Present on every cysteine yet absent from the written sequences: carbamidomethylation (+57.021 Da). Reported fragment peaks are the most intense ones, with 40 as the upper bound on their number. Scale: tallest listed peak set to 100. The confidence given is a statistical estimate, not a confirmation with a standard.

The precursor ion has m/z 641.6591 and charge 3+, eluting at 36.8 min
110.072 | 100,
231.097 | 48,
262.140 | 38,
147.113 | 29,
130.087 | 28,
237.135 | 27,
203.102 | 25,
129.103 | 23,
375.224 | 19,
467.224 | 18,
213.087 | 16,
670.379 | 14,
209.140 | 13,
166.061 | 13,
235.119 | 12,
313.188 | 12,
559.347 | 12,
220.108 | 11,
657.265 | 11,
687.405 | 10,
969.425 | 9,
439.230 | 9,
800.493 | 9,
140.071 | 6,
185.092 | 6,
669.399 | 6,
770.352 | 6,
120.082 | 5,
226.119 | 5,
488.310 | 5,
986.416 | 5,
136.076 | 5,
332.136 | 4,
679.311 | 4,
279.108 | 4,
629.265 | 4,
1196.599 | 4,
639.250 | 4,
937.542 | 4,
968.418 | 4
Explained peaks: {"147.113": "y1", "262.140": "y2", "375.224": "y3", "488.310": "y4", "559.347": "y5", "687.405": "y6", "800.493": "y7", "937.542": "y8", "231.097": "b2", "467.224": "b4", "679.311": "b6", "986.416": "b9", "129.103": "y1-H2O", "130.087": "y1-NH3", "669.399": "y6-H2O", "670.379": "y6-NH3", "213.087": "b2-H2O", "968.418": "b9-H2O", "203.102": "a2", "439.230": "a4", "209.140": "internal VH-CO", "235.119": "internal HP", "237.135": "internal VH", "313.188": "internal IQA", "657.265": "internal PDYGSH", "110.072": "imm(H)", "136.076": "imm(Y)"}
Match: TEVHPDYGSHIQALLDK (prob. 0.99)
Bonds covered: 11 of 16; Protein match: Catalase (CAT, P04040); Position in protein: 483-499; Observed mass: 1921.955 Da; Order not shown by the fragments: T1-E2, V3-H4, P5-D6, Y7-S9

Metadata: The sample is from Homo sapiens. Which fragmentation method? HCD.